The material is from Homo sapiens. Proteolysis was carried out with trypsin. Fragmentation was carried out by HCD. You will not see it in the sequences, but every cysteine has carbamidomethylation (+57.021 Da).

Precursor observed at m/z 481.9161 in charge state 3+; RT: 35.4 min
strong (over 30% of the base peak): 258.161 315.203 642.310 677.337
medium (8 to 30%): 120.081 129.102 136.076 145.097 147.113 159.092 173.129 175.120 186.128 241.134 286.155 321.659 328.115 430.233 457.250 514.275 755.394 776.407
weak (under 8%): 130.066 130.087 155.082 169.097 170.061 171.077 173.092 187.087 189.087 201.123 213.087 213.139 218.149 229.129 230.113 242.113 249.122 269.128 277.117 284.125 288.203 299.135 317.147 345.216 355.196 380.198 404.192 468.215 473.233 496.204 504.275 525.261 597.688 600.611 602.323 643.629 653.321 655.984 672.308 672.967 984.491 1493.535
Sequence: ATSISTQLPDDPAK - 99%
Mods: none
Formula: C61H102N16O24
Explained intensity: 42%
Bonds covered: 8 of 13
Source protein: Dynactin subunit 4 (DCTN4, Q9UJW0)
Location: 87-100
Organism: Homo sapiens
Measured neutral mass: 1442.726 Da
Peak identities: {"642.310": "y6", "315.203": "y3", "328.115": "PDD internal", "321.659": "y6^2+", "755.394": "y7", "430.233": "y4", "145.097": "a2", "147.113": "y1", "129.102": "y1-H2O", "496.204": "PDDPA internal", "173.092": "b2", "355.196": "b4-H2O", "242.113": "b3-H2O", "155.082": "b2-H2O", "130.087": "y1-NH3", "218.149": "y2", "317.147": "STQ internal", "201.123": "y2-NH3", "299.135": "STQ-H2O internal", "984.491": "y9", "284.125": "DPA internal"}